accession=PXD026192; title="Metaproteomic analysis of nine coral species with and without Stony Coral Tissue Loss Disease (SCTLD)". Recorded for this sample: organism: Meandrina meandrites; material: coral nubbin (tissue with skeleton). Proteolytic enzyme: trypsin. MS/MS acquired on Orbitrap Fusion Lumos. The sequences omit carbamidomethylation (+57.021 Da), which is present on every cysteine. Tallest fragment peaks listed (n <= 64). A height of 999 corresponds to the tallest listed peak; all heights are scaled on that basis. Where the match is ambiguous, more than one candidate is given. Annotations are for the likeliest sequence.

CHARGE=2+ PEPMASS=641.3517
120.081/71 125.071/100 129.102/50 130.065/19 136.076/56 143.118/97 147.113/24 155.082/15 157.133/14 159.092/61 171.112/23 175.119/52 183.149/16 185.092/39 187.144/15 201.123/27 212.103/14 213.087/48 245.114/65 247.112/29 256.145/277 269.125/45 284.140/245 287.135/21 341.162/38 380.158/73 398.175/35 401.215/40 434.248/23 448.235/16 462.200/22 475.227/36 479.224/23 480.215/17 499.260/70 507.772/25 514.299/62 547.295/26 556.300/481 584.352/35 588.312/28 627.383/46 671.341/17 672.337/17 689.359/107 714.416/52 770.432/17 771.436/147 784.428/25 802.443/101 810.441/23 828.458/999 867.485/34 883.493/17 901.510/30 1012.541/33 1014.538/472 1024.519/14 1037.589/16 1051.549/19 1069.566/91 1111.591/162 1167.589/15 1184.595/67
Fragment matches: 143.118 a2+; 159.092 immonium W; 171.112 b2+; 201.123 SL internal; 245.114 y2+; 256.145 PW-CO internal; 284.140 PW internal; 341.162 PWG internal; 401.215 y3+; 499.260 y9-NH3++; 507.772 y9++; 514.299 y4+; 547.295 y10-H2O++; 556.300 y10++; 627.383 y5+; 714.416 y6+; 771.436 y7+; 810.441 y8-H2O+; 828.458 y8+; 1014.538 y9+; 1037.589 b10+; 1111.591 y10+
Peptide: GIPWGGSLLRPE (99%)
Modifications: none
Molecular formula: C59H92N16O16
Cleavages seen: 9 of 11
Neutral mass: 1280.689 Da
Order not fixed by the main ion series: G1-I2, P11-E12